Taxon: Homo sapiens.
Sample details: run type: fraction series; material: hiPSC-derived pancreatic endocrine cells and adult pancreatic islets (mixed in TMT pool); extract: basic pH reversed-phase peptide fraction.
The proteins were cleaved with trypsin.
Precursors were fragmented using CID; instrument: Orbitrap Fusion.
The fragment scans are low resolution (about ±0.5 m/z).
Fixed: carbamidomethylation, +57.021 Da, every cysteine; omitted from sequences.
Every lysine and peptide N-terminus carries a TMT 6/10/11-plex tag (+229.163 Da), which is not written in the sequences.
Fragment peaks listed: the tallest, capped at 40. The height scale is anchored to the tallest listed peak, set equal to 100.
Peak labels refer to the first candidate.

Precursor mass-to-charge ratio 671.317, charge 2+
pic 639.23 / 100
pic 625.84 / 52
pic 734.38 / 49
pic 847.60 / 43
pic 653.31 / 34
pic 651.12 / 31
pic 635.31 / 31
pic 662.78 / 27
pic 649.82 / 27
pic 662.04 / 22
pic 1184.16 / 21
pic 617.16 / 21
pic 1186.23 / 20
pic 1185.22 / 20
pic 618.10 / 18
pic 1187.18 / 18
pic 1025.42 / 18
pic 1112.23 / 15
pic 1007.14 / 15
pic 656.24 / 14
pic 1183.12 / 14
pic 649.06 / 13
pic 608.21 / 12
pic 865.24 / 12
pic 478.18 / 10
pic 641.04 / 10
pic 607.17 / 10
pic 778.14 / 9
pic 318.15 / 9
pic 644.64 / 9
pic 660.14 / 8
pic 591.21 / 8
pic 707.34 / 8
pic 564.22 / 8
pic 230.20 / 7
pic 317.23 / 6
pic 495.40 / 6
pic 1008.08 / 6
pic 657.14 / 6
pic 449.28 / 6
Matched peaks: 608.21 -> y4; 707.34 -> y5 +V; 865.24 -> y7 +SA; 1025.42 -> y8 +C; 317.23 -> b1 +S; 564.22 -> b3 +CS; 635.31 -> b4 +A; 734.38 -> b5 +V; 847.60 -> b6 +L; 318.15 -> y2-17; 478.18 -> y3-17; 591.21 -> y4-17; 449.28 -> a2
Sequences that fit:
1. SCSAVLCCR	99%
Chemical formula: C49[13C]4H93N16[15N]O17S3; Intensity explained: 28%; Bond coverage: 6 of 8; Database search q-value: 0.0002; Protein: Phospholipid-transporting ATPase IH (ATP11A, P98196); Position in protein: 790-798